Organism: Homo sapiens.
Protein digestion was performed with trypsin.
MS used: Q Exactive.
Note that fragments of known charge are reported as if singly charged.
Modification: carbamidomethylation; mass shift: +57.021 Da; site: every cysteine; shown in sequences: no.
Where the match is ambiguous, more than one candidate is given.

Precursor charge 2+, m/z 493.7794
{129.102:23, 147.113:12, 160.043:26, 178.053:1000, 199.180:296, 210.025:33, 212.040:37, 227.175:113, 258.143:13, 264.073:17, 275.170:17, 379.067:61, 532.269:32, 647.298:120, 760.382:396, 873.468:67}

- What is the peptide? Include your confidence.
  LLLDQEQK
Confidence: near certain, 99%
Competing matches: nothing close

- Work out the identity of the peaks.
  129.10 y1-H2O, 147.11 y1, 199.18 a2, 227.18 b2, 258.14 y2-NH3, 275.17 y2, 532.27 y4, 647.30 y5, 760.38 y6, 873.47 y7

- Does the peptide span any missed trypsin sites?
  None.

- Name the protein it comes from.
  DnaJ homolog subfamily C member 8 (DNAJC8, O75937), residues 109 to 116.